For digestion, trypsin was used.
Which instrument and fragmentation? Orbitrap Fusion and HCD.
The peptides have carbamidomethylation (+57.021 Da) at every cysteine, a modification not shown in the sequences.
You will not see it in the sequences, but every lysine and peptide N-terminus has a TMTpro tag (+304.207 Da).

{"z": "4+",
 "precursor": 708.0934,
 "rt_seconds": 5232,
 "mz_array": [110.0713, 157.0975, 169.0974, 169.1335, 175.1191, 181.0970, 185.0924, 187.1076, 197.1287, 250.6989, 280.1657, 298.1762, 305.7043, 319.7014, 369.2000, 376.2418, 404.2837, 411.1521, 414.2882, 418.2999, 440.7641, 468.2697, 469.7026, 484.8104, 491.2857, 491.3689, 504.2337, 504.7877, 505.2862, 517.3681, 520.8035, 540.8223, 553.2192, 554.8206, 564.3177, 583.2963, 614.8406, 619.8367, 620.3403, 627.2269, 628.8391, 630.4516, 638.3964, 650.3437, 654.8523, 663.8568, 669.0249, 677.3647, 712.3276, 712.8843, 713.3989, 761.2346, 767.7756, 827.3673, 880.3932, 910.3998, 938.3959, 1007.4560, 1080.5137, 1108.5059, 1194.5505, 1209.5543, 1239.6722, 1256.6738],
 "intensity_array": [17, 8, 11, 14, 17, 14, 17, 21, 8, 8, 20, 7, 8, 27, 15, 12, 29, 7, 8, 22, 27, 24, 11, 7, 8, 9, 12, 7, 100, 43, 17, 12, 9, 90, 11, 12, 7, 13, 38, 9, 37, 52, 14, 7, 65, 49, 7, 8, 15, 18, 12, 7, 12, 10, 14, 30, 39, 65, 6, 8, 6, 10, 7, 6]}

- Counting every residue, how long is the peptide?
  Length: 22 residues.

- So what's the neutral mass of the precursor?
  2828.344 Da. Working: subtract the proton mass 1.00728 from the m/z, then multiply by 4.

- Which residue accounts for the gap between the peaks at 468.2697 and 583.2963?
  Measured gap 115.0266 versus residue mass 115.0269: a match to aspartate (D).

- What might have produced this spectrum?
  VPHLEEVMSPVTTPT[Phospho]DEDVGHR
Match probability: 0.99
Other candidates: nothing close

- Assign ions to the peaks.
  b6^2 505.2862 | b7^2 554.8206 | b9-18^2 654.8523 | y9-98 1007.4560 | b9^2 663.8568 | b8^2 620.3403 | y8-98 910.3998 | b1 404.2837 | b5^2 440.7641 | b3^2 319.7014 | y4 468.2697 | int PVT-18 280.1657 | y1 175.1191 | int SP 185.0924 | immonium H 110.0713 | y3 369.2000 | int PV-28 169.1335 | b3 638.3964 | y9-98^2 504.2337 | b4^2 376.2418 | y5 583.2963 | y11-98 1209.5543 | y7 827.3673 | y9^2 553.2192 | y10-98 1108.5059 | int PV 197.1287 | int VG 157.0975 | int PVT 298.1762 | b8 1239.6722

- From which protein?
  Protein Aster-B (Gramd1b, Q80TI0), residues 573 to 594.